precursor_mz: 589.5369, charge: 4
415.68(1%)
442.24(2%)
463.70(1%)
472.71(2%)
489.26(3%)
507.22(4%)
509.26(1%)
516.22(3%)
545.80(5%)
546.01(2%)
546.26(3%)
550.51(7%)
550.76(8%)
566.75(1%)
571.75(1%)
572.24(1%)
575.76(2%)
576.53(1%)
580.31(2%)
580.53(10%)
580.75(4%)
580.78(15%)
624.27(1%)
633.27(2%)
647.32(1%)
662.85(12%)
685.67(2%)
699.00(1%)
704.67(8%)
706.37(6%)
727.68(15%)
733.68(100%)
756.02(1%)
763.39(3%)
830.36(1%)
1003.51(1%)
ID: GVSGDREENSFSLNSSISSARR [90%]
Mods: none; Chemical formula: C94H155N33O38; Mass error: -1.1 ppm; Explained intensity: 83%; Bonds covered: 10 of 21; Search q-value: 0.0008; Protein match: Microtubule-associated protein 2 (Map2, P20357); Residues: 1558-1579; Residues whose order the peaks leave open: G1-V2, R6-E8, F11-S12, N14-R21
Identified fragments: 415.68 is b8++, 442.24 is y12+++, 463.70 is b9-H2O++, 472.71 is b9++, 489.26 is y9++, 507.22 is b10-H2O++, 509.26 is y14+++, 516.22 is b10++, 545.80 is y10++, 550.51 is y20++++, 550.76 is y20++++ 13C, 580.31 is y11-H2O++, 580.75 is b11-H2O++, 624.27 is b12-H2O++, 633.27 is b12++, 647.32 is y17+++, 662.85 is y12++, 685.67 is y18+++, 704.67 is y19+++, 706.37 is y13++, 727.68 is b21+++, 733.68 is y20+++, 763.39 is y14++, 830.36 is b8

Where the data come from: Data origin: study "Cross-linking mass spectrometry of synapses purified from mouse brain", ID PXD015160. The analysed material came from Mus musculus. The sample: material: hippocampal synaptosomes; treatment: DSSO cross-linking. The proteins had been digested by trypsin. Instrument: LTQ Orbitrap (fragmentation by CID).